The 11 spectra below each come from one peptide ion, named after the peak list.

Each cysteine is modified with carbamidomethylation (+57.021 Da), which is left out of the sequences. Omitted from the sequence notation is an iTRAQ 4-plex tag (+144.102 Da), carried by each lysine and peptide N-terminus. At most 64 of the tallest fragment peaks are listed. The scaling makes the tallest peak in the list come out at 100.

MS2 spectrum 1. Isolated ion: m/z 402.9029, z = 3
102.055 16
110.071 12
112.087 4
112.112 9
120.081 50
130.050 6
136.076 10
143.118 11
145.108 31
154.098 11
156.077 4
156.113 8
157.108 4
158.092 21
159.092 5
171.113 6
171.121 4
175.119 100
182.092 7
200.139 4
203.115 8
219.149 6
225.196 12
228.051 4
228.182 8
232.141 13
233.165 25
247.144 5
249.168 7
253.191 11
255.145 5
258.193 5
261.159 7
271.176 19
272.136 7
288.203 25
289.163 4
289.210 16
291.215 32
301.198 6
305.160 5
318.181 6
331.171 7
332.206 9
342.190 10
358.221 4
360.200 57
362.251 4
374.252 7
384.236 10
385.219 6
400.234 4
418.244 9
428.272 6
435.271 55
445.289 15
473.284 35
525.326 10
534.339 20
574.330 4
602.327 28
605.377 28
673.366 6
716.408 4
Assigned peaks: y1 at 175.119 | y2 at 288.203 | y3 at 435.271 | y4 at 534.339 | y5 at 605.377 | b1 at 232.141 | b2 at 360.200 | b3 at 473.284 | b4 at 602.327 | b5 at 673.366 | y1-H2O at 157.108 | y1-NH3 at 158.092 | y2-NH3 at 271.176 | y3-NH3 at 418.244 | y6-H2O at 716.408 | b2-H2O at 342.190 | a2 at 332.206 | a3 at 445.289 | a4 at 574.330 | internal-AV-CO at 143.118 | internal-AV at 171.113 | internal-VF-CO at 219.149 | internal-FL-CO at 233.165 | internal-VF at 247.144 | internal-FL at 261.159 | internal-AVF at 318.181 | imm. E at 102.055 | imm. R-NH3 at 112.087 | imm. F at 120.081 | tag ion at 145.108
ID: SQLEAVFLR
Match probability: 0.99
Also possible: none in contention
PTMs: only the fixed ones
Formula: C52[13C]3H91N14[15N]O15
Calculated monoisotopic mass: 1205.6890 Da
Share of listed intensity explained: 70%

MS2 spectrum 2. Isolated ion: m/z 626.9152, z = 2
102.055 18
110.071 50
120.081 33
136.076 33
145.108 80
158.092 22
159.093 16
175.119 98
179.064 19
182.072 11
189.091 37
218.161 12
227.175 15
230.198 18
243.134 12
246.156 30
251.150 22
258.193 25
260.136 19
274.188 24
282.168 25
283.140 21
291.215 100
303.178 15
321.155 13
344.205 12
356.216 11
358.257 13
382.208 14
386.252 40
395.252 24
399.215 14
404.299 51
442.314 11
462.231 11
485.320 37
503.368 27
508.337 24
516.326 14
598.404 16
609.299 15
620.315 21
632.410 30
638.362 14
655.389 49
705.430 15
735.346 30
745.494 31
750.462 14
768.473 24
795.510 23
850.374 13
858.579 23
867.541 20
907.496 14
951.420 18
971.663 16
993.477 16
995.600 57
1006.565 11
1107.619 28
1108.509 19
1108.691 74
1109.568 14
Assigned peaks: y1 at 291.215 | y2 at 404.299 | y3 at 503.368 | y4 at 632.410 | y5 at 745.494 | y6 at 858.579 | y7 at 971.663 | b1 at 282.168 | b2 at 395.252 | b3 at 508.337 | b5 at 750.462 | y1-NH3 at 274.188 | internal-LIE at 356.216 | imm. E at 102.055 | imm. H at 110.071 | tag ion at 145.108
ID: HLLIEVIK
Match probability: 0.99
Also possible: none in contention
PTMs: only the fixed ones
Formula: C54[13C]6H105N13[15N]2O13
Calculated monoisotopic mass: 1251.8158 Da
Share of listed intensity explained: 33%

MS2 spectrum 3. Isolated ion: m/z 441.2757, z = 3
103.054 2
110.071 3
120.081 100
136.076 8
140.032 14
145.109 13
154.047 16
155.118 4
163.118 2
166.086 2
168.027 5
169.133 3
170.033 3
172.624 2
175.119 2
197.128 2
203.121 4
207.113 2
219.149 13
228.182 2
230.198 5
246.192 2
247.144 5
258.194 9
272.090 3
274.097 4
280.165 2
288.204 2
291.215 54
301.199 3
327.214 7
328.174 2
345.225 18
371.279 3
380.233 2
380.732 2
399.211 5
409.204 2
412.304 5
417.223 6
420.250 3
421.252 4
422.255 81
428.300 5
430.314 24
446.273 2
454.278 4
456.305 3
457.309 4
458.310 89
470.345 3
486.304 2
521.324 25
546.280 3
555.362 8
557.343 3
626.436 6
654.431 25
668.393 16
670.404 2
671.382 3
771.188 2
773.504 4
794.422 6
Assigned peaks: y1 at 291.215 | y2 at 422.255 | y3 at 521.324 | y4 at 668.393 | b1 at 258.194 | b2 at 345.225 | b3 at 458.310 | b4 at 555.362 | b5 at 654.431 | y2-NH3 2+ at 203.121 | b2-H2O at 327.214 | a1 at 230.198 | a3 at 430.314 | a5 at 626.436 | internal-PV-CO at 169.133 | internal-PV at 197.128 | internal-VF-CO at 219.149 | internal-VF at 247.144 | imm. F at 120.081 | tag ion at 145.109
ID: LSLPVFVMK
Match probability: 0.99
Also possible: none in contention
PTMs: only the fixed ones
Formula: C58[13C]6H108N12[15N]2O13S
Calculated monoisotopic mass: 1320.8083 Da
Share of listed intensity explained: 75%

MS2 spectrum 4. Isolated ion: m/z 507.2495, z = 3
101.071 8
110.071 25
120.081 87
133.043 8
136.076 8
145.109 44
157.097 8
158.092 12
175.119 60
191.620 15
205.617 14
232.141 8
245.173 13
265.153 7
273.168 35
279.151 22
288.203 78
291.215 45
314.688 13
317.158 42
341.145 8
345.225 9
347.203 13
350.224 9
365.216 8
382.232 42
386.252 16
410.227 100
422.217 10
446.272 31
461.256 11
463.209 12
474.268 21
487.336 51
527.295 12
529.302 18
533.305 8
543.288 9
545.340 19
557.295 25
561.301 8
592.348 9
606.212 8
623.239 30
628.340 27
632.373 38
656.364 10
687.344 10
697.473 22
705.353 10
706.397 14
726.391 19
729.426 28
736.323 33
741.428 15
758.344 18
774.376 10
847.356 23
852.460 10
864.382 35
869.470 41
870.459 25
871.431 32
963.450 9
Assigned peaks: y1 at 175.119 | y3 at 463.209 | y4 at 623.239 | y5 at 736.323 | y6 at 864.382 | y7 at 963.450 | b2 at 273.168 | b3 at 410.227 | b3 2+ at 205.617 | b4 at 557.295 | b4 2+ at 279.151 | b5 at 656.364 | y1-NH3 at 158.092 | y4-NH3 at 606.212 | y6-NH3 at 847.356 | a2 at 245.173 | a3 at 382.232 | a4 at 529.302 | imm. Q at 101.071 | imm. H at 110.071 | imm. F at 120.081 | imm. C(cam) at 133.043 | tag ion at 145.109
ID: GAHFVQLCCQR
Match probability: 0.99
Also possible: none in contention
PTMs: only the fixed ones
Formula: C61[13C]3H102N21[15N]O17S2
Calculated monoisotopic mass: 1518.7306 Da
Share of listed intensity explained: 46%

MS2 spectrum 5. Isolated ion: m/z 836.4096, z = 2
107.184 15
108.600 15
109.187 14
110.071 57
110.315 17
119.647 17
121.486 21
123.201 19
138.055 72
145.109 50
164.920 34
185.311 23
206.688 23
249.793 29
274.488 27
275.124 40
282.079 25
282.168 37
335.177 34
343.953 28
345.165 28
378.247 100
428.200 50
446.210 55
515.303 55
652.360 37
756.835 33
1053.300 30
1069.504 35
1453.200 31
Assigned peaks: y2 at 378.247 | y3 at 515.303 | y4 at 652.360 | b1 at 282.168 | imm. H at 110.071 | tag ion at 145.109
ID: HHEDEIDHHSK
Match probability: 0.90
Also possible: none in contention
PTMs: only the fixed ones
Formula: C65[13C]6H106N22[15N]2O23
Calculated monoisotopic mass: 1670.8005 Da
Share of listed intensity explained: 32%

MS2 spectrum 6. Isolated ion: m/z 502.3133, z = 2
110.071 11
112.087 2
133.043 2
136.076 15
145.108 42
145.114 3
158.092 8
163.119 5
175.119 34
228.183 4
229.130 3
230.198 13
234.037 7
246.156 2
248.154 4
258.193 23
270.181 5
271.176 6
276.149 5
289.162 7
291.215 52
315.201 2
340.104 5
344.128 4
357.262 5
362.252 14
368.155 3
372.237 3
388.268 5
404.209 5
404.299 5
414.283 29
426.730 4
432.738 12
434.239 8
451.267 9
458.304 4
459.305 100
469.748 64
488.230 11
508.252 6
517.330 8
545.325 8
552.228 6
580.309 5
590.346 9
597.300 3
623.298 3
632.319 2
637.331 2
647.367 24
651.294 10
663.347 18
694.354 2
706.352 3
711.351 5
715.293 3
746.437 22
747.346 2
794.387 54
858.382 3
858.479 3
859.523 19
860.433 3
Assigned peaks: y1 at 291.215 | y2 at 362.252 | y3 at 459.305 | y4 at 590.346 | y5 at 647.367 | y6 at 746.437 | b1 at 258.193 | b2 at 357.262 | b3 at 414.283 | b4 at 545.325 | a1 at 230.198 | a4 at 517.330 | tag ion at 145.108
ID: LVGMPAK
Match probability: 0.99
Also possible: none in contention
PTMs: only the fixed ones
Formula: C40[13C]6H82N10[15N]2O10S
Calculated monoisotopic mass: 1002.6140 Da
Share of listed intensity explained: 45%

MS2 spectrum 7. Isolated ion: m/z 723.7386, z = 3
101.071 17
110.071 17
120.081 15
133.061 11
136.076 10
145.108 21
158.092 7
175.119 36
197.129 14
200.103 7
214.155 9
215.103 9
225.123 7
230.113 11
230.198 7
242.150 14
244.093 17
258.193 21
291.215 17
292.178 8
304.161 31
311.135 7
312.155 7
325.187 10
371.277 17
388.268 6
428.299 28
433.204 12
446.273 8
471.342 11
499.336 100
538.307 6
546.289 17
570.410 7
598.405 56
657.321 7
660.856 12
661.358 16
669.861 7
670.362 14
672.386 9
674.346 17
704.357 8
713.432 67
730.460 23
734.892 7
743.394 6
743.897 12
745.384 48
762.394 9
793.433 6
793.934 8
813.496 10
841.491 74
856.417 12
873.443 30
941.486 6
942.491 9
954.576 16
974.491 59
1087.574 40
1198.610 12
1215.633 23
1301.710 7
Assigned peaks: y1 at 175.119 | y2 at 304.161 | y3 at 433.204 | y4 at 546.289 | y5 at 674.346 | y6 at 745.384 | y7 at 873.443 | y8 at 974.491 | y9 at 1087.574 | y10 at 1215.633 | b1 at 258.193 | b2 at 371.277 | b3 at 428.299 | b4 at 499.336 | b5 at 598.405 | b6 at 713.432 | b7 at 841.491 | b8 at 954.576 | y1-NH3 at 158.092 | y5-NH3 at 657.321 | y7-NH3 at 856.417 | y10-NH3 at 1198.610 | a1 at 230.198 | a4 at 471.342 | a5 at 570.410 | a7 at 813.496 | internal-QA at 200.103 | internal-QI-CO at 214.155 | internal-VD at 215.103 | internal-TQ at 230.113 | internal-QI at 242.150 | internal-DQ at 244.093 | imm. Q at 101.071 | tag ion at 145.108
ID: IIGAVDQIQLTQAQLEER
Match probability: 0.99
Also possible: none in contention
PTMs: only the fixed ones
Formula: C91[13C]3H161N26[15N]O31
Calculated monoisotopic mass: 2168.1923 Da
Share of listed intensity explained: 74%

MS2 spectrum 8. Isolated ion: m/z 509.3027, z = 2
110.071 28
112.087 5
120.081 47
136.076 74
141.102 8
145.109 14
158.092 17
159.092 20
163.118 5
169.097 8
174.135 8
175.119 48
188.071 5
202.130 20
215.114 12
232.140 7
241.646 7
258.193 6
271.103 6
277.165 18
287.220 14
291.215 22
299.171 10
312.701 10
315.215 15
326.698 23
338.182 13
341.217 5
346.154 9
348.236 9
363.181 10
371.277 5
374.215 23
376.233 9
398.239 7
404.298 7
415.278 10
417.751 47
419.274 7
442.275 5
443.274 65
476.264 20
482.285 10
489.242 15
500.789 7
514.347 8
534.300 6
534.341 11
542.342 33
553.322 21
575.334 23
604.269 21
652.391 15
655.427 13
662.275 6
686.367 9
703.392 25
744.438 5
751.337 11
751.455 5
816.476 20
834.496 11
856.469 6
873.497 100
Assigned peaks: y1 at 175.119 | y2 at 232.140 | y3 at 363.181 | y4 at 476.264 | y5 at 575.334 | y6 at 703.392 | y7 at 816.476 | b1 at 202.130 | b2 at 315.215 | b3 at 443.274 | b4 at 542.342 | b5 at 655.427 | y1-NH3 at 158.092 | y2-NH3 at 215.114 | y3-NH3 at 346.154 | y6-NH3 at 686.367 | a1 at 174.135 | a2 at 287.220 | a3 at 415.278 | a4 at 514.347 | prec-NH3 2+ at 500.789 | internal-LQV at 341.217 | imm. R-NH3 at 112.087 | tag ion at 145.109
ID: GLQVLMGR
Match probability: 0.99
Also possible: none in contention
PTMs: only the fixed ones
Formula: C41[13C]3H80N13[15N]O11S
Calculated monoisotopic mass: 1016.5923 Da
Share of listed intensity explained: 38%

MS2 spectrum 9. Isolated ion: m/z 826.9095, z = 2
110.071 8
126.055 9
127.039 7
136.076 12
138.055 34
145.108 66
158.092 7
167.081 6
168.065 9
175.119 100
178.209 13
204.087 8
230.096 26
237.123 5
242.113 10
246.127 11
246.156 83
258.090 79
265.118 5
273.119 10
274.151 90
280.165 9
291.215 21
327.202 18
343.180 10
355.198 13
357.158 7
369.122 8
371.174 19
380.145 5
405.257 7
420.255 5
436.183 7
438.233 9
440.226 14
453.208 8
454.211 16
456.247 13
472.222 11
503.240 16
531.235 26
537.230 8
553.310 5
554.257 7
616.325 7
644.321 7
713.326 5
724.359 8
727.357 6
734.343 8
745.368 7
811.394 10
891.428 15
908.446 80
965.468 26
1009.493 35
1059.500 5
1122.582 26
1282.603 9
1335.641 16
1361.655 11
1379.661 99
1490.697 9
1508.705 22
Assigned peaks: y1 at 175.119 | y3 at 453.208 | y4 at 554.257 | y6 at 724.359 | y7 at 811.394 | y8 at 908.446 | y9 at 1009.493 | y10 at 1122.582 | y11 at 1282.603 | y12 at 1379.661 | b1 at 274.151 | b3 at 531.235 | b4 at 644.321 | b5 at 745.368 | y1-NH3 at 158.092 | y2-NH3 at 273.119 | y3-NH3 at 436.183 | y4-NH3 at 537.230 | y8-NH3 at 891.428 | y12-H2O at 1361.655 | b5-H2O at 727.357 | a1 at 246.156 | a3 at 503.240 | a4 at 616.325 | internal-PC-CO at 230.096 | internal-TY-CO at 237.123 | internal-PSG at 242.113 | internal-PC at 258.090 | internal-TY at 265.118 | internal-PSGI at 355.198 | internal-PCI at 371.174 | internal-TYD at 380.145 | internal-PSGIT at 456.247 | internal-PCIT at 472.222 | imm. Y at 136.076 | tag ion at 145.108
ID: EPCITPSGITYDR
Match probability: 0.99
Also possible: none in contention
PTMs: only the fixed ones
Formula: C68[13C]3H113N18[15N]O24S
Calculated monoisotopic mass: 1651.7998 Da
Share of listed intensity explained: 74%

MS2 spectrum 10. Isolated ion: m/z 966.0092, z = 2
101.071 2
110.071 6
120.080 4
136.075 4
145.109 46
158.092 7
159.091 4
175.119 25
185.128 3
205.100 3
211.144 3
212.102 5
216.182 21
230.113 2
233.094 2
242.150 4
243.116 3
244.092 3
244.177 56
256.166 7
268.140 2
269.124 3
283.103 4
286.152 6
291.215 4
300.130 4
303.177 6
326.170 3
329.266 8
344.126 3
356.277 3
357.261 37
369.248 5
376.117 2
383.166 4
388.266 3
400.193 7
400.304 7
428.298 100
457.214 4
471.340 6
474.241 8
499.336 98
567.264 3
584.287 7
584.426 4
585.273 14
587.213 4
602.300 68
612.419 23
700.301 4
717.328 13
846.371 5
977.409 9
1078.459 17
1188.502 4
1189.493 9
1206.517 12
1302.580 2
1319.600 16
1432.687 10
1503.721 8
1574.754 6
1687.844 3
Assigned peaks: y1 at 175.119 | y2 at 303.177 | y4 at 474.241 | y5 at 602.300 | y6 at 717.328 | y7 at 846.371 | y8 at 977.409 | y9 at 1078.459 | y10 at 1206.517 | y11 at 1319.600 | y12 at 1432.687 | y13 at 1503.721 | y14 at 1574.754 | y15 at 1687.844 | b1 at 244.177 | b2 at 357.261 | b3 at 428.298 | b4 at 499.336 | b5 at 612.419 | y1-NH3 at 158.092 | y2-NH3 at 286.152 | y3-NH3 at 400.193 | y4-NH3 at 457.214 | y5-NH3 at 585.273 | y6-NH3 at 700.301 | y10-H2O at 1188.502 | y10-NH3 at 1189.493 | y11-NH3 at 1302.580 | a1 at 216.182 | a2 at 329.266 | a3 at 400.304 | a4 at 471.340 | a5 at 584.426 | internal-IA at 185.128 | internal-TM-CO at 205.100 | internal-QT-H2O at 212.102 | internal-QT at 230.113 | internal-TM at 233.094 | internal-LQ at 242.150 | internal-DQ at 244.092 | internal-IAA at 256.166 | internal-QGN at 300.130 | internal-IAAL at 369.248 | internal-MED at 376.117 | imm. Q at 101.071 | tag ion at 145.109
ID: VIAALLQTMEDQGNQR
Match probability: 0.99
Also possible: none in contention
PTMs: only the fixed ones
Formula: C78[13C]3H139N24[15N]O27S
Calculated monoisotopic mass: 1930.0064 Da
Share of listed intensity explained: 91%

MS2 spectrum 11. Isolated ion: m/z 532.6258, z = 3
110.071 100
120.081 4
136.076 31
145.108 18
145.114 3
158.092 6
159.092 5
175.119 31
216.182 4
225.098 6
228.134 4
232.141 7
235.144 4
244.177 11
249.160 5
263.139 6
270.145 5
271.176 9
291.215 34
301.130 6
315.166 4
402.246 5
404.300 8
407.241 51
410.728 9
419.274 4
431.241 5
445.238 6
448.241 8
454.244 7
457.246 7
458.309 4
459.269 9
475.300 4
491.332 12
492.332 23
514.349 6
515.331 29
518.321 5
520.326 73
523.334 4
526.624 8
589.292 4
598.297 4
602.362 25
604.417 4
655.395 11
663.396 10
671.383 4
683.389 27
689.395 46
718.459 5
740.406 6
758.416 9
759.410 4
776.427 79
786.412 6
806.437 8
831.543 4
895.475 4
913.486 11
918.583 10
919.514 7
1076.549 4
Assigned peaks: y1 at 175.119 | y4 at 458.309 | y5 at 515.331 | y6 at 602.362 | y7 at 689.395 | y8 at 776.427 | y9 at 913.486 | y9 2+ at 457.246 | y10 at 1076.549 | b1 at 244.177 | b2 at 407.241 | b3 at 520.326 | b4 at 683.389 | b5 2+ at 410.728 | b6 2+ at 454.244 | b10 2+ at 598.297 | y1-NH3 at 158.092 | y2-NH3 at 271.176 | y7-H2O at 671.383 | y8-H2O at 758.416 | y9-H2O at 895.475 | y9-H2O 2+ at 448.241 | b6-H2O 2+ at 445.238 | b10-H2O 2+ at 589.292 | a1 at 216.182 | a3 at 492.332 | a4 at 655.395 | prec-H2O 3+ at 526.624 | internal-HS at 225.098 | internal-GGL at 228.134 | internal-YH at 301.130 | internal-SGGL at 315.166 | imm. H at 110.071 | imm. Y at 136.076 | tag ion at 145.108
ID: VYIYHSSSGGLLR
Match probability: 0.99
Also possible: none in contention
PTMs: only the fixed ones
Formula: C70[13C]3H114N19[15N]O20
Calculated monoisotopic mass: 1594.8589 Da
Share of listed intensity explained: 78%

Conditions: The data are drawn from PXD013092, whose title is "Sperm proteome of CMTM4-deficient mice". The sample derives from Mus musculus. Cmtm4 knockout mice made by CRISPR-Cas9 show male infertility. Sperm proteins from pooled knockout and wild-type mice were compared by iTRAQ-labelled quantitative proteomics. For digestion, trypsin was used. The instrument was Q Exactive.